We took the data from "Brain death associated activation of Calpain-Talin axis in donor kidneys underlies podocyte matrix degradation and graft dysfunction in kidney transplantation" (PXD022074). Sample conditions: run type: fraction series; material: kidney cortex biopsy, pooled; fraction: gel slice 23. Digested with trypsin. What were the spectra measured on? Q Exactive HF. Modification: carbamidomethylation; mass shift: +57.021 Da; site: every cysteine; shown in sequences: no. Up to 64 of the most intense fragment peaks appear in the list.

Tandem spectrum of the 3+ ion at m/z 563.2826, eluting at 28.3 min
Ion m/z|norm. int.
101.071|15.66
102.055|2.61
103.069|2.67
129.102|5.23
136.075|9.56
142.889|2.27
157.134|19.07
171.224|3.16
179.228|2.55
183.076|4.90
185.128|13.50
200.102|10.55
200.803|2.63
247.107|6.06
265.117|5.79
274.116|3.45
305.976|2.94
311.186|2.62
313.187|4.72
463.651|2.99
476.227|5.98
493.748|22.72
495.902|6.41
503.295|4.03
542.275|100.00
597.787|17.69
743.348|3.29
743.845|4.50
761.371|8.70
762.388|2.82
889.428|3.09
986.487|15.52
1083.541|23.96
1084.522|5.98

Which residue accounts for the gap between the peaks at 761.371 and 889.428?
Gap 128.057: glutamine (Q), residue mass 128.059.

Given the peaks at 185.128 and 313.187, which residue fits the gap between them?
Peak-to-peak difference 128.059; matches glutamine (Q), residue mass 128.059.

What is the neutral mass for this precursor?
The calculation (m/z − 1.00728) × 3 returns 1686.826 Da.

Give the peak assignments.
{"imm(Q)": 101.071, "imm(E)": 102.055, "imm(Y)": 136.075, "a2": 157.134, "b2": 185.128, "internal-AQ": 200.102, "b3": 313.187, "y8++": 493.748, "y4": 503.295, "y9++": 542.275, "y10-H2O++": 597.787, "y12-H2O++": 743.348, "y12-NH3++": 743.845, "y6": 761.371, "y7": 889.428, "y8": 986.487, "y9": 1083.541}

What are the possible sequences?
LAQYEPPQEEKRAE
Estimated confidence: 99%

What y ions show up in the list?
y4, y6, y7, y8 and y9.

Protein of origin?
c-Myc-binding protein (MYCBP, Q99417), residues 90 to 103.

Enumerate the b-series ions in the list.
b2 and b3.